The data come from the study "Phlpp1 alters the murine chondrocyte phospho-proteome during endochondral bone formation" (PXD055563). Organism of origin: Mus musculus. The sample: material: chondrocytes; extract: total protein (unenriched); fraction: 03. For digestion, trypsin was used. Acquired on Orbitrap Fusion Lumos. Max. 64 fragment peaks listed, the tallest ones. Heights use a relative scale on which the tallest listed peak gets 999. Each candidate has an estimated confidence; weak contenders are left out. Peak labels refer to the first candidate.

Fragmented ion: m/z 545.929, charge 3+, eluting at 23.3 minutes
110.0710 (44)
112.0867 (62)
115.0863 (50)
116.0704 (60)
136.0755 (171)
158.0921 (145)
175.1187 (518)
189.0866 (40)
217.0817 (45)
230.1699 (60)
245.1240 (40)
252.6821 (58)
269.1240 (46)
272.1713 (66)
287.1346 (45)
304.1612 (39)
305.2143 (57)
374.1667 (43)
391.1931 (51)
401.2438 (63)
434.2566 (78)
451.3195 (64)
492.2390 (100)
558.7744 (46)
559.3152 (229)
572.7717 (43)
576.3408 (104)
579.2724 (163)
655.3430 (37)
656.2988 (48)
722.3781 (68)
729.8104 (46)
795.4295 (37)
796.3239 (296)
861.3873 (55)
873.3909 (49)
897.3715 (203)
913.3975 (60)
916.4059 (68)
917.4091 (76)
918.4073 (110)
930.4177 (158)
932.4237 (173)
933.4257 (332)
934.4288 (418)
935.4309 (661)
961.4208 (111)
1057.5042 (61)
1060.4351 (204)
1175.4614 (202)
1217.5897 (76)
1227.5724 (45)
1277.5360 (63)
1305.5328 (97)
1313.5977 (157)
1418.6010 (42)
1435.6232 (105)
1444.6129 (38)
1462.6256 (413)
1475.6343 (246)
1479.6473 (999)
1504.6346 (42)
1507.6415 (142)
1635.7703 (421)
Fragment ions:
| m/z | ion |
|---|---|
| 112.0867 | immonium R-NH3 |
| 136.0755 | immonium Y |
| 158.0921 | y(1)-NH3 |
| 175.1187 | y(1) |
| 287.1346 | y(2)-NH3 |
| 304.1612 | y(2) |
| 305.2143 | intact tag |
| 374.1667 | y(3)-NH3 |
| 391.1931 | y(3) |
| 492.2390 | y(4) |
| 559.3152 | b(2)-NH3 |
| 572.7717 | b(7)++ |
| 576.3408 | b(2) |
| 579.2724 | y(5) |
| 722.3781 | b(3)-NH3 |
| 796.3239 | y(7) |
| 897.3715 | y(8) |
| 1057.5042 | b(6) |
| 1060.4351 | y(9) |
| 1175.4614 | y(10) |
| 1227.5724 | b(8)-H2O |
| 1635.7703 | precursor |
Ranked matches: {"[+304.2071]-RDYTGC[+57.0215]STSER": "almost certain"}
PTMs: a TMTpro tag on the N-terminus and carbamidomethylation on C6 | Molecular formula: C59[13C]7H107N19[15N]2O25S | Calculated mass: 1634.7643 Da | Intensity explained: 37% | Species: Mus musculus | Observed mass: 1634.765 Da | Order taken from the database: G5-C6